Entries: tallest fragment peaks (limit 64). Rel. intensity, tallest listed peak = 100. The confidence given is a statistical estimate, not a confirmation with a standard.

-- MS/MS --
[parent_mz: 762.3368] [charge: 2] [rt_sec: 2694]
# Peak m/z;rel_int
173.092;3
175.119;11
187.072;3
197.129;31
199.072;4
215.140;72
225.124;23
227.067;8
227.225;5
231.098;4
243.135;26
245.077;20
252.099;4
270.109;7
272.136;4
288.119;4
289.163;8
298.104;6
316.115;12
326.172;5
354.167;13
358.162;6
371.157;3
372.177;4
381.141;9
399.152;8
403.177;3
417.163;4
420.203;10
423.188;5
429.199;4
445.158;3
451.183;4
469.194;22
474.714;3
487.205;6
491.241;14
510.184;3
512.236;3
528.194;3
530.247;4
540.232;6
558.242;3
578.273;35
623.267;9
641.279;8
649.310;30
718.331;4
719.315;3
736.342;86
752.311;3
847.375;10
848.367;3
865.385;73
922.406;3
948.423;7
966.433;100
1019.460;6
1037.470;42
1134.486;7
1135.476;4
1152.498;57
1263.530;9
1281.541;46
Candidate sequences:
1. ELEDATESASAMNR 99%
Mods: none; Formula: C59H98N18O27S; Bonds covered: 12 of 13; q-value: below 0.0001; From protein: Myosin-9a isoform X1 (myh9a, A0A8M2BD16); Residues: 1903-1916; Species: Danio rerio
Annotation:
175.119,y1
289.163,y2
420.203,y3
491.241,y4
578.273,y5
649.310,y6
736.342,y7
865.385,y8
966.433,y9
1037.470,y10
1152.498,y11
1281.541,y12
641.279,y12(2+)
243.135,b2
372.177,b3
487.205,b4
558.242,b5
272.136,y2-NH3
403.177,y3-NH3
718.331,y7-H2O
719.315,y7-NH3
847.375,y8-H2O
848.367,y8-NH3
948.423,y9-H2O
474.714,y9-H2O(2+)
1019.460,y10-H2O
1134.486,y11-H2O
1135.476,y11-NH3
1263.530,y12-H2O
225.124,b2-H2O
354.167,b3-H2O
469.194,b4-H2O
540.232,b5-H2O
215.140,a2
530.247,a5
173.092,internal AT
187.072,internal DA
227.067,internal ED-H2O
231.098,internal TE
245.077,internal ED
270.109,internal DAT-H2O
288.119,internal DAT
298.104,internal EDA-H2O
316.115,internal EDA
358.162,internal LED
417.163,internal EDAT
429.199,internal LEDA

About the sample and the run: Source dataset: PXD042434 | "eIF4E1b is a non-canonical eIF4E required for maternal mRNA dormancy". Species sampled: Danio rerio. Proteins were digested with trypsin. Peptide fragmentation: HCD.